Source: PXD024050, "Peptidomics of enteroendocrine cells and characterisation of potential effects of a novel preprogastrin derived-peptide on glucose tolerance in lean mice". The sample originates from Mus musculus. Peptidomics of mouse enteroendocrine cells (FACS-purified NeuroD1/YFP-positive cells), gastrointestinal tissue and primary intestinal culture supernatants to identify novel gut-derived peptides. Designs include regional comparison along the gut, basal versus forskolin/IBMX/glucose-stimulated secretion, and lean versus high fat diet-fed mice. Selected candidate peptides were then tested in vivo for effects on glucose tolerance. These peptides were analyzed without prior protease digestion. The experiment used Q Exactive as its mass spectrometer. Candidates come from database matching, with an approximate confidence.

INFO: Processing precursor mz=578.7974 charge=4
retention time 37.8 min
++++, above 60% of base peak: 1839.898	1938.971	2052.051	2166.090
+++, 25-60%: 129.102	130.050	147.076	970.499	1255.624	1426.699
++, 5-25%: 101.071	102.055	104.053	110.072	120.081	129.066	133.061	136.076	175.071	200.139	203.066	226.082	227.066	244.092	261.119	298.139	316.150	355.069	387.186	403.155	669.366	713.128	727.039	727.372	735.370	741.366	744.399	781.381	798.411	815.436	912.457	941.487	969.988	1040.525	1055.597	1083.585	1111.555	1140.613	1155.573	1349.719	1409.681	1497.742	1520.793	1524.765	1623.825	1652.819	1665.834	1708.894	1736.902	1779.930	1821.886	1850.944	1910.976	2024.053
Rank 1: DSIAKARGGNIGDGGGAADRVINQ (99%)
Elemental formula: C93H158N34O35 | Mass error: -1.0 ppm | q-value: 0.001 | Precursor neutral mass: 2311.160 Da
Identified fragments: 147.076 -> y1, 261.119 -> y2, 744.399 -> y6, 815.436 -> y7, 203.066 -> b2, 316.150 -> b3, 387.186 -> b4, 970.499 -> b10, 1083.585 -> b11, 1140.613 -> b12, 1255.624 -> b13, 1426.699 -> b16, 1497.742 -> b17, 1839.898 -> b20, 1938.971 -> b21, 969.988 -> b21++, 2052.051 -> b22, 2166.090 -> b23, 129.066 -> y1-H2O, 130.050 -> y1-NH3, 244.092 -> y2-NH3, 727.372 -> y6-NH3, 798.411 -> y7-NH3, 298.139 -> b3-H2O, 1409.681 -> b16-NH3, 1821.886 -> b20-H2O, 175.071 -> a2, 1055.597 -> a11, 1910.976 -> a21, 2024.053 -> a22, 200.139 -> internal-AK, 101.071 -> imm(Q)